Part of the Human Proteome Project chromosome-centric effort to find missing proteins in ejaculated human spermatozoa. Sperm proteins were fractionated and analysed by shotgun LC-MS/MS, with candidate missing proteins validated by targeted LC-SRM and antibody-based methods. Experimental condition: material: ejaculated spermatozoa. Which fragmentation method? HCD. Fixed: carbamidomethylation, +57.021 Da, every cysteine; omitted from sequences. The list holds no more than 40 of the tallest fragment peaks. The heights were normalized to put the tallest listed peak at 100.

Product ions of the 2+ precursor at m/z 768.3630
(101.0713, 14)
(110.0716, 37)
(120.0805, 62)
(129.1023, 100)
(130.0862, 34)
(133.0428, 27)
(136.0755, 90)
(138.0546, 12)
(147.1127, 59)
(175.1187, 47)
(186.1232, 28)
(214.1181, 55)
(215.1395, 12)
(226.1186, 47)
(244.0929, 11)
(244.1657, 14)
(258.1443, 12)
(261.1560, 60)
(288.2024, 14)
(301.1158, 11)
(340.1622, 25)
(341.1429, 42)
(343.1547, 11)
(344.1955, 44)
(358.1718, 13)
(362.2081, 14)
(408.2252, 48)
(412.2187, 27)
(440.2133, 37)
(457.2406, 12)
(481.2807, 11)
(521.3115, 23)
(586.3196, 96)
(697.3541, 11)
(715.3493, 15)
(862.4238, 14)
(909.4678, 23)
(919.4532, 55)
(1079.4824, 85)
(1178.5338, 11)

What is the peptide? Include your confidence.
1. GSVNVCGFEPDQVK | 99%

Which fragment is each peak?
{"imm(Q)": 101.0713, "imm(F)": 120.0805, "y1-H2O": 129.1023, "y1-NH3": 130.0862, "imm(C(cam))": 133.0428, "y1": 147.1127, "VN-CO internal": 186.1232, "VN internal": 214.1181, "b3-H2O": 226.1186, "DQ internal": 244.0929, "b4-H2O": 340.1622, "b4-NH3": 341.1429, "b4": 358.1718, "b5-NH3": 440.2133, "b5": 457.2406, "y5": 586.3196, "y6-H2O": 697.3541, "y7": 862.4238, "y8": 919.4532, "y9": 1079.4824}